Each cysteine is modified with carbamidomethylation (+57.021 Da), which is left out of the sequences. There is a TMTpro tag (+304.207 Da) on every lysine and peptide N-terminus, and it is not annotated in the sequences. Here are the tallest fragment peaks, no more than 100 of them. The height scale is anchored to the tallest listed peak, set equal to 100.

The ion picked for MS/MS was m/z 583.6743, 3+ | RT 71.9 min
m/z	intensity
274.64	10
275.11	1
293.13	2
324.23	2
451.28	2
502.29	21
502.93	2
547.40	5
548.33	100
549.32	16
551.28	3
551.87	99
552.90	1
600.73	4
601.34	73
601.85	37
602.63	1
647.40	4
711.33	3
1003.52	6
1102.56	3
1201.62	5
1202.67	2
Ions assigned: y1 = 451.28 | y2 = 548.33 | y2(2+) = 274.64 | y3 = 647.40 | y3(2+) = 324.23 | b4 = 711.33 | b6 = 1003.52 | b6(2+) = 502.29 | b7 = 1102.56 | b7(2+) = 551.87 | b8 = 1201.62 | b8(2+) = 601.34 | y2 M+1 = 549.32 | b8 M+1 = 1202.67
ID: SGYVYEVVPK
Confidence in the match: 0.99
Runners-up: n/a
Mods: only the fixed ones
Calculated mass: 1748.0006 Da
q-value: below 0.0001
Taxon: Streptomyces formicae
Neutral mass: 1748.001 Da
Order taken from the database: S1-V4, Y5-E6

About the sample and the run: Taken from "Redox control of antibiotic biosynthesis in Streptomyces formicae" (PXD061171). Sample organism: Streptomyces formicae. Recorded for this sample: material: whole-cell biomass; medium: SFM agar; time: 5 days growth. Enzymatic digestion was performed using trypsin. Run on Orbitrap Eclipse, fragmented with CID. Fragment masses are of low resolution, good to about 0.5 m/z.